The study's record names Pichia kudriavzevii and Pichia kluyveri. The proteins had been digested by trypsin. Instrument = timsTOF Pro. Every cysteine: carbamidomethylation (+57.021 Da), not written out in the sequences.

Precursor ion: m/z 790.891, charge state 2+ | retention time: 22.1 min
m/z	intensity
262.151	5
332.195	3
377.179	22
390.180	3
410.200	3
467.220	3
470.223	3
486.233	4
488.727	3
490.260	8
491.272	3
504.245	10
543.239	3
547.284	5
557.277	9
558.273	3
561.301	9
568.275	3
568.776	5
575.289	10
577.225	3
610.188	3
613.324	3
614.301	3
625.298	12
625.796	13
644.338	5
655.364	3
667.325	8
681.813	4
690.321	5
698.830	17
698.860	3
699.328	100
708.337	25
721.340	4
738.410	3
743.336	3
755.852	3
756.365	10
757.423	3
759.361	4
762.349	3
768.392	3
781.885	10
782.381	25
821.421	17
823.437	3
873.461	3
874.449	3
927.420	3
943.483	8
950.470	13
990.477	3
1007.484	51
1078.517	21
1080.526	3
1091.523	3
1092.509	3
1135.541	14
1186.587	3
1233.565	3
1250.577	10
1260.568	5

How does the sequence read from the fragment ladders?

Precursor m/z 790.891 at 2+ works out to 1579.767 Da neutral mass.

y ladder, read from the C-terminal end, beginning with water plus a proton (19.018):
y2 262.151: +243.133 = a gap, perhaps D + K, or R + S
y3 377.179: +115.028 = D
y4 490.260: +113.081 = L/I
y5 561.301: +71.041 = A
y6 708.337: +147.036 = M(+15.99)
y7 821.421: +113.084 = L/I
y8 950.470: +129.049 = E
y9 1007.484: +57.014 = G
y10 1078.517: +71.033 = A
y11 1135.541: +57.024 = G
Remaining mass between the last y ion and MH+: 445.23 = a stretch that the mass alone does not identify

The b-ion series, read from the N-terminus, with a start of 1.007 (one proton):
b? 332.195: +331.188 = a stretch that the mass alone does not identify
b? 1091.523: +759.328 = a stretch that the mass alone does not identify

Joining the ladders at b 332.195 and y 1135.541: 114.05 = N

Sequence with mass gaps: <331.188>NGAGELM(ox)ALD<243.133>. Any L could be I.

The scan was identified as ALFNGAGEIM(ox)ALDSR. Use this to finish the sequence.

Gap 331.188 -> ALF (331.190)
Gap 243.133 -> SR (243.133)
Peptide mass: 1579.766 Da (calculated).

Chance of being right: 0.99
Fragment assignments:
262.151 → y2
332.195 → b3
377.179 → y3
390.180 → int(FNGA)
467.220 → y8-NH3++
486.233 → b5-NH3
490.260 → y4
504.245 → y9++
557.277 → b6-NH3
561.301 → y5
568.275 → y11++
614.301 → b7-NH3
625.298 → y12++
625.796 → y12++ isotope
644.338 → y6-CH4SO
690.321 → y6-H2O
698.830 → y13++
708.337 → y6
743.336 → b8-NH3
757.423 → y7-CH4SO
781.885 → precursor-H2O++
782.381 → precursor-NH3++
821.421 → y7
943.483 → y9-CH4SO
950.470 → y8
1007.484 → y9
1078.517 → y10
1091.523 → b11
1135.541 → y11
1186.587 → b12-H2O